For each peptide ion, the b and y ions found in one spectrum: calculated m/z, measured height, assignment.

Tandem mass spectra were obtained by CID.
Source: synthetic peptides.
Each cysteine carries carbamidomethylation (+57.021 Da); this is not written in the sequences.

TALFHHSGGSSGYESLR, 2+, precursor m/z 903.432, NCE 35
286.176 6 b(3)
375.235 12 y(3)
433.245 1 b(4)
498.238 6 b(10)^2
504.278 3 y(4)
550.254 1 y(11)^2
570.303 25 b(5)
618.784 24 y(12)^2
667.341 3 y(5)
687.313 36 y(13)^2
707.362 29 b(6)
716.318 6 b(14)^2
724.362 11 y(6)
759.834 3 b(15)^2
760.847 37 y(14)^2
794.394 22 b(7)
811.394 15 y(7)
816.376 3 b(16)^2
817.390 33 y(15)^2
851.416 10 b(8)
852.908 7 y(16)^2
898.427 2 y(8)
955.448 13 y(9)
995.469 4 b(10)
1012.469 56 y(10)
1082.501 6 b(11)
1099.501 100 y(11)
1236.560 94 y(12)
1302.586 2 b(13)
1373.619 18 y(13)
1431.629 7 b(14)
1520.688 4 y(14)
1631.745 4 b(16)

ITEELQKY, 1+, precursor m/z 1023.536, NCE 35
310.176 9 y(2)
344.182 6 b(3)
438.235 19 y(3)
473.224 62 b(4)
551.319 20 y(4)
586.308 48 b(5)
680.361 20 y(5)
714.367 100 b(6)
809.404 17 y(6)
842.462 53 b(7)
910.452 7 y(7)

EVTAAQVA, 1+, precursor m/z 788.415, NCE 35
317.182 2 y(3)
388.219 1 y(4)
459.256 2 y(5)
472.240 6 b(5)
560.304 5 y(6)
600.299 24 b(6)
699.367 100 b(7)

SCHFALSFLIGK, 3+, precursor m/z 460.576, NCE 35
204.134 14 y(2)
215.655 7 y(4)^2
248.070 7 b(2)
266.602 11 b(4)^2
289.189 29 y(5)^2
302.121 25 b(5)^2
317.218 46 y(3)
332.705 39 y(6)^2
358.663 39 b(6)^2
385.129 7 b(3)
389.247 29 y(7)^2
402.179 61 b(7)^2
424.766 7 y(8)^2
430.302 100 y(4)
475.713 32 b(8)^2
532.197 43 b(4)
566.829 11 y(10)^2
577.371 100 y(5)
588.797 11 b(10)^2
603.234 32 b(5)
617.308 4 b(11)^2
646.845 4 y(11)^2
664.403 82 y(6)
716.318 25 b(6)
777.487 11 y(7)
803.350 11 b(7)

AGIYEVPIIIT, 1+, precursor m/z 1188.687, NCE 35
346.234 3 y(3)
534.256 7 b(5)
556.370 71 y(5)
633.324 36 b(6)
655.439 7 y(6)
730.377 5 b(7)
843.461 26 b(8)
956.545 100 b(9)
1069.629 97 b(10)
1117.650 4 y(10)

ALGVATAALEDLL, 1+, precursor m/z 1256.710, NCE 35
584.340 3 b(7)
655.377 4 b(8)
768.461 6 b(9)
845.461 2 y(8)
897.504 6 b(10)
916.499 2 y(9)
1012.531 32 b(11)
1072.589 1 y(11)
1125.615 100 b(12)

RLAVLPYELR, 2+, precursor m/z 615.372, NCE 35
175.119 6 y(1)
270.192 4 b(2)
288.203 79 y(2)
325.721 3 b(6)^2
339.184 2 y(5)^2
341.230 2 b(3)
395.727 2 y(6)^2
407.253 2 b(7)^2
417.246 2 y(3)
440.298 6 b(4)
445.261 1 y(7)^2
471.774 4 b(8)^2
528.316 2 b(9)^2
537.321 14 y(9)^2
553.382 25 b(5)
580.309 4 y(4)
650.435 2 b(6)
677.362 14 y(5)
790.446 8 y(6)
813.498 12 b(7)
889.514 4 y(7)
942.541 100 b(8)
960.551 9 y(8)
1055.625 18 b(9)
1073.635 19 y(9)

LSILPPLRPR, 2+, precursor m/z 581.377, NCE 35
175.119 2 y(1)
201.123 3 b(2)
272.172 5 y(2)
314.207 12 b(3)
319.708 9 y(5)^2
368.235 66 y(6)^2
424.777 16 y(7)^2
427.292 3 b(4)
428.273 2 y(3)
481.319 7 y(8)^2
524.835 7 y(9)^2
541.357 2 y(4)
621.397 6 b(6)
638.410 14 y(5)
735.462 100 y(6)
848.547 7 y(7)
890.582 7 b(8)
987.635 2 b(9)

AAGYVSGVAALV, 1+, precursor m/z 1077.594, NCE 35
606.288 3 b(7)
616.366 3 y(7)
705.357 18 b(8)
776.394 16 b(9)
847.431 42 b(10)
935.520 1 y(10)
960.515 100 b(11)

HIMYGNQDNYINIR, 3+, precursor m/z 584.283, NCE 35
175.119 6 y(1)
251.150 4 b(2)
258.169 4 y(4)^2
288.203 13 y(2)
301.641 4 b(5)^2
339.700 7 y(5)^2
358.663 10 b(6)^2
382.191 13 b(3)
396.722 10 y(6)^2
402.246 67 y(3)
422.692 22 b(7)^2
454.235 6 y(7)^2
480.206 20 b(8)^2
515.330 100 y(4)
518.265 17 y(8)^2
537.227 26 b(9)^2
545.254 16 b(4)
575.286 51 y(9)^2
602.276 14 b(5)
603.797 3 y(10)^2
618.759 90 b(10)^2
675.301 30 b(11)^2
678.393 41 y(5)
685.328 3 y(11)^2
716.318 19 b(6)
732.322 7 b(12)^2
750.849 4 y(12)^2
788.864 30 b(13)^2
792.436 33 y(6)
844.377 7 b(7)
907.463 26 y(7)
959.404 6 b(8)
1073.447 10 b(9)
1236.510 4 b(10)